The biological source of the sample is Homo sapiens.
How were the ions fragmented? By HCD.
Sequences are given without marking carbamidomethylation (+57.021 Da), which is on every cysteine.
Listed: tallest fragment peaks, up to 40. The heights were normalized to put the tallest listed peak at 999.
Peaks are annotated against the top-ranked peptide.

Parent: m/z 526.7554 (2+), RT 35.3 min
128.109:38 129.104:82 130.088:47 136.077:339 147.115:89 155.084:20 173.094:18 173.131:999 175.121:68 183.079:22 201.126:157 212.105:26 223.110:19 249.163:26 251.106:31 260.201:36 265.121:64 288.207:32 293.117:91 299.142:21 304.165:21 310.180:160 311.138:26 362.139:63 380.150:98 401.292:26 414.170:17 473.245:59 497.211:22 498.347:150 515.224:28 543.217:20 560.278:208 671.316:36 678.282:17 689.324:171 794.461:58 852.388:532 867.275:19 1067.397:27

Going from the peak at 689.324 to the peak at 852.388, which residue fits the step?
The peaks are 163.064 apart, matching tyrosine (Y) with residue mass 163.063.

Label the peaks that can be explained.
- y_1 +K, 147.115
- y_2 +Y, 310.180
- y_3 +Y, 473.245
- y_4 +S, 560.278
- y_5 +E, 689.324
- y_6 +Y, 852.388
- b_2 +SL, 201.126
- y_1-H2O, 129.104
- y_1-NH3, 130.088
- y_5-H2O, 671.316
- a_2, 173.131
- SY-CO internal, 223.110
- SY internal, 251.106
- YE-CO internal, 265.121
- YE internal, 293.117
- YES-H2O internal, 362.139
- YES internal, 380.150
- SYY internal, 414.170
- YESY internal, 543.217
- imm. Y, 136.077

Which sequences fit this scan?
SLYESYYK
Confidence in the match: high, 99%

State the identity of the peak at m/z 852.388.
The ion y_6 gives the peak at m/z 852.388; it corresponds to the last 6 residues (YESYYK), charge 1+.